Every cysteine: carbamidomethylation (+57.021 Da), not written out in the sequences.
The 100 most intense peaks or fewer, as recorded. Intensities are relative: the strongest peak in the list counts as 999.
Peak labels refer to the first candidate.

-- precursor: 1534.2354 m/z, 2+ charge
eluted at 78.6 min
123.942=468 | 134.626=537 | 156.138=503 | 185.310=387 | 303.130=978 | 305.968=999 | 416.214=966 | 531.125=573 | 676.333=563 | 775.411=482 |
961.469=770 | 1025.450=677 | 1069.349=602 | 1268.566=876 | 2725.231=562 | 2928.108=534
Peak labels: 1025.450 is y_9, 1268.566 is y_11 +GW, 303.130 is b_3 +STN, 416.214 is b_4 +L, 676.333 is y_6-CH4SO, 961.469 is y_9-CH4SO
Leading candidate: STNLLAAETASLEEQLQGWGEVM(ox)LM(ox)ADK
Estimated probability: 60%
Lower-ranked matches: none of these [40%]
Precursor neutral mass: 3066.456 Da

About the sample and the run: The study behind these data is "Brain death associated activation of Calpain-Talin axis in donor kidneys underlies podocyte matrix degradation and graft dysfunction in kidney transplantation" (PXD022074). The material is from Homo sapiens. Cleaved with trypsin. The instrument was Q Exactive HF.